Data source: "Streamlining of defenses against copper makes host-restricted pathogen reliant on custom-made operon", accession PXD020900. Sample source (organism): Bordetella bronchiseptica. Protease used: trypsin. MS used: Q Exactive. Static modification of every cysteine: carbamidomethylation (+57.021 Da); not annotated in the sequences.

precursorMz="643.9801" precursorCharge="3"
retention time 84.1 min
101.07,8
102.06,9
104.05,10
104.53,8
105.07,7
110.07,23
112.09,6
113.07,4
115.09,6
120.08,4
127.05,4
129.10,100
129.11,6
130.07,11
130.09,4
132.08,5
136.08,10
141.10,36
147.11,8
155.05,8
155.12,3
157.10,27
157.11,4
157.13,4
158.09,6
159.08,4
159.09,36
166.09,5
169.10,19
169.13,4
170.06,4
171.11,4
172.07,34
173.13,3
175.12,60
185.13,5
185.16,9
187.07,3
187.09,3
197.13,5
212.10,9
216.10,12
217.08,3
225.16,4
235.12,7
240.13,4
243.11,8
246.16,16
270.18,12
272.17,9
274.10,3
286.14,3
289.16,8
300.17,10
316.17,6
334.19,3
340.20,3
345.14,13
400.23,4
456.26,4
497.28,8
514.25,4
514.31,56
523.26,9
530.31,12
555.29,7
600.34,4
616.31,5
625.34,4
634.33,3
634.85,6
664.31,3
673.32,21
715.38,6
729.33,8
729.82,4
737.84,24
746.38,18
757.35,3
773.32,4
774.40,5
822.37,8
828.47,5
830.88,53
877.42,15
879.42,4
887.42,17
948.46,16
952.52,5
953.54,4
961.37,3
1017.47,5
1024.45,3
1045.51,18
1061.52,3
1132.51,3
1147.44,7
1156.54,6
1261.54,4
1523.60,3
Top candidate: GVIWEGRDENMEPNKR
Probability correct: 99%
Other possibilities: -
Mods: none
Calculated mass: 1928.9163 Da
Mass error: +1.1 ppm
Matched intensity: 51%
Cleavages seen: 9 of 15
Protein match: Phosphate acetyl/butyryl transferase (L490_3445, A0ABR4RIZ7)
Location: 224-239
Order not fixed by the main ion series: G1-V2, G6-R7, E9-N10, M11-E12, P13-K15
Peak annotations: 129.10 is a2, 175.12 is y1, 514.31 is y4, 830.88 is y13++, 159.09 is imm. W, 157.10 is b2, 737.84 is y12++, 673.32 is y11++, 887.42 is y14++, 270.18 is b3, 300.17 is int(IW), 104.05 is imm. M, 102.06 is imm. E, 272.17 is int(IW-CO), 212.10 is int(PN), 729.33 is y12-NH3++, 822.37 is y13-NH3++, 497.28 is y4-NH3, 158.09 is y1-NH3, 112.09 is imm. R-NH3, 1156.54 is b10, 129.11 is imm. R, 1017.47 is y8, 774.40 is y6, 625.34 is y5-H2O, 400.23 is y3-NH3, 157.11 is y1-H2O, 456.26 is b4, 1132.51 is y9, 664.31 is y11-H2O++, 187.07 is int(EG), 340.20 is int(PNK)